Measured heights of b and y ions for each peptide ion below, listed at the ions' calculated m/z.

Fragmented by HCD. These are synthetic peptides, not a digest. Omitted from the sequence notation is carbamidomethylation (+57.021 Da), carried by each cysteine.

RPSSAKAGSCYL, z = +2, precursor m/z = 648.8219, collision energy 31
132.102(5) y(1)
254.161(8) b(2)
295.165(58) y(2)
378.212(7) b(8)²⁺
421.728(12) b(9)²⁺
428.225(10) b(4)
455.196(18) y(3)
499.262(45) b(5)
501.743(74) b(10)²⁺
583.275(100) b(11)²⁺
627.357(81) b(6)
670.286(11) y(6)
698.394(69) b(7)
755.416(46) b(8)
798.381(9) y(7)
842.448(44) b(9)
1002.479(16) b(10)
1140.535(26) y(11)

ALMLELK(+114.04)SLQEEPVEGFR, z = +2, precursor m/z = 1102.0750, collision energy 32
175.119(9) y(1)
185.128(19) b(2)
316.169(39) b(3)
322.187(3) y(2)
379.209(29) y(3)
429.253(14) b(4)
508.251(14) y(4)
558.296(31) b(5)
671.380(11) b(6)
704.373(71) y(6)
766.889(6) y(12)²⁺
823.431(3) y(13)²⁺
833.415(28) y(7)
913.518(10) b(7)
962.458(34) y(8)
1000.550(3) b(8)
1090.516(43) y(9)
1113.634(2) b(9)
1203.600(30) y(10)
1290.632(100) y(11)
1499.777(2) b(12)
1532.770(38) y(12)
1645.854(17) y(13)
1774.897(10) y(14)
1887.981(3) y(15)

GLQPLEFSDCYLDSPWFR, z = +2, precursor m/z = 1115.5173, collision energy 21
171.113(7) b(2)
175.119(5) y(1)
299.171(15) b(3)
322.187(3) y(2)
396.224(3) b(4)
509.308(5) b(5)
605.319(22) y(4)
638.351(15) b(6)
692.352(21) y(5)
785.419(12) b(7)
807.378(12) y(6)
872.451(3) b(8)
920.462(7) y(7)
966.435(100) y(15)²⁺
987.478(4) b(9)
1030.465(16) y(16)²⁺
1083.526(4) y(8)
1147.509(2) b(10)
1243.556(5) y(9)
1310.572(3) b(11)
1358.583(6) y(10)
1423.656(5) b(12)
1445.615(14) y(11)
1538.683(6) b(13)
1592.684(18) y(12)
1625.715(4) b(14)
1721.726(7) y(13)
1908.847(1) b(16)
1931.863(16) y(15)

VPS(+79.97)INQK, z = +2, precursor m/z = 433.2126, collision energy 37
147.113(100) y(1)
197.128(22) b(2)
275.171(38) y(2)
383.678(79) y(6)²⁺
389.214(74) y(3)
502.298(31) y(4)

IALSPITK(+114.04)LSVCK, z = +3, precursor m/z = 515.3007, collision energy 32
147.113(9) y(1)
185.128(45) b(2)
298.213(4) b(3)
307.143(28) y(2)
385.245(5) b(4)
406.212(9) y(3)
424.737(3) y(6)²⁺
475.260(8) y(7)²⁺
482.297(5) b(5)
493.244(29) y(4)
531.802(3) y(8)²⁺
580.329(100) y(9)²⁺
606.328(30) y(5)
623.845(32) y(10)²⁺
680.387(3) y(11)²⁺
715.905(4) y(12)²⁺
848.466(15) y(6)
938.567(2) b(8)
949.514(50) y(7)
1062.598(11) y(8)
1159.650(20) y(9)
1246.682(5) y(10)

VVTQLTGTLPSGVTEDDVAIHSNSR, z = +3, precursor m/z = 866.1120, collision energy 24
199.144(15) b(2)
262.151(1) y(2)
300.192(5) b(3)
300.646(1) y(5)²⁺
376.194(1) y(3)
428.250(11) b(4)
442.241(1) y(8)²⁺
463.226(7) y(4)
541.334(18) b(5)
600.285(14) y(5)
642.382(8) b(6)
672.313(3) y(12)²⁺
699.404(2) b(7)
713.369(5) y(6)
750.358(3) y(14)²⁺
784.406(7) y(7)
793.874(2) y(15)²⁺
842.400(100) y(16)²⁺
883.474(3) y(8)
898.942(23) y(17)²⁺
913.535(4) b(9)
949.466(12) y(18)²⁺
977.977(52) y(19)²⁺
998.501(3) y(9)
1028.501(77) y(20)²⁺
1085.043(27) y(21)²⁺
1113.528(2) y(10)
1149.072(4) y(22)²⁺
1199.596(8) y(23)²⁺
1242.571(2) y(11)
1343.619(5) y(12)
1683.793(5) y(16)

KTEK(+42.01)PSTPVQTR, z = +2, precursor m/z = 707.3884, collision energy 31
175.119(2) y(1)
230.150(2) b(2)
359.193(4) b(3)
443.243(2) y(8)²⁺
528.296(5) y(9)²⁺
529.298(15) b(4)
600.346(10) y(5)
643.341(1) y(11)²⁺
701.394(2) y(6)
788.426(5) y(7)
814.430(2) b(7)
885.479(100) y(8)
1055.584(15) y(9)
1184.627(14) y(10)
1285.675(17) y(11)

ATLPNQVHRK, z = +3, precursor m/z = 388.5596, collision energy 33
147.113(17) y(1)
173.092(19) b(2)
303.214(11) y(2)
334.204(3) y(5)²⁺
391.225(25) y(6)²⁺
431.233(26) b(8)²⁺
439.751(100) y(7)²⁺
496.293(8) y(8)²⁺
539.341(25) y(4)
667.400(40) y(5)
781.443(55) y(6)
878.495(30) y(7)

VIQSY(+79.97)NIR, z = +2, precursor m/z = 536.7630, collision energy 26
175.119(21) y(1)
213.160(51) b(2)
288.203(11) y(2)
341.218(18) b(3)
402.246(7) y(3)
430.687(71) y(6)²⁺
487.229(38) y(7)²⁺
645.276(15) y(4)
732.308(100) y(5)
860.366(53) y(6)
973.450(7) y(7)

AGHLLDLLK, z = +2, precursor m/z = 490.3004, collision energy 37
129.066(2) b(2)
147.113(73) y(1)
260.197(32) y(2)
266.125(100) b(3)
304.164(3) b(6)²⁺
373.281(17) y(3)
379.209(31) b(4)
426.271(17) y(7)²⁺
454.782(5) y(8)²⁺
488.308(8) y(4)
492.293(12) b(5)
601.392(13) y(5)
607.320(40) b(6)
714.476(15) y(6)
720.404(13) b(7)